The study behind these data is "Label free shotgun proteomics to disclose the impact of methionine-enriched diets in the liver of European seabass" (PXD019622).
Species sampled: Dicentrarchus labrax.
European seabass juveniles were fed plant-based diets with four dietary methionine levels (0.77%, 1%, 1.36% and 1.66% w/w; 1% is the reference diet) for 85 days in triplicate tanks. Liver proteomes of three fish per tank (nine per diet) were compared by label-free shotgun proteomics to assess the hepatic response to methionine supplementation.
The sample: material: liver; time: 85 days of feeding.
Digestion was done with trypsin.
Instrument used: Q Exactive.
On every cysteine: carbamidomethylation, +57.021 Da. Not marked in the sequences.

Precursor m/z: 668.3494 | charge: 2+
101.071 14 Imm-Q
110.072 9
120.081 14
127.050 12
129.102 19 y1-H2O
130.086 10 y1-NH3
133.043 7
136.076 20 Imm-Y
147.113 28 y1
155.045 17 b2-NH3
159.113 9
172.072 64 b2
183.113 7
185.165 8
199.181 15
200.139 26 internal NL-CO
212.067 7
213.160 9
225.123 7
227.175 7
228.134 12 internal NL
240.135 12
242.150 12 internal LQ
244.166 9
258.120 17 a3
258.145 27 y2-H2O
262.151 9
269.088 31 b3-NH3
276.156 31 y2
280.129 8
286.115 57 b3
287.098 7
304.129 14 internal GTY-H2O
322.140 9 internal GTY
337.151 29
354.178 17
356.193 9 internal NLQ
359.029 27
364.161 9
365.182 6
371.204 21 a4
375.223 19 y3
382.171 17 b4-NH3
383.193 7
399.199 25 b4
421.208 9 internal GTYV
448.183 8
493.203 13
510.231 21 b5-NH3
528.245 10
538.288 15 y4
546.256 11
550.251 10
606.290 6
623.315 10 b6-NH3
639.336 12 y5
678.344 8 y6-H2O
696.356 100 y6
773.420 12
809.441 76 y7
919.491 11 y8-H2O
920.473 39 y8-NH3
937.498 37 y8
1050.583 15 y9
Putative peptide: GNNLQIGTYVEK (confidence 0.99)
PTMs: none
Calculated mass: 1334.6830 Da
Precursor error: +0.9 ppm
Cleavages seen: 10 of 11
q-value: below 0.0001
Observed mass: 1334.684 Da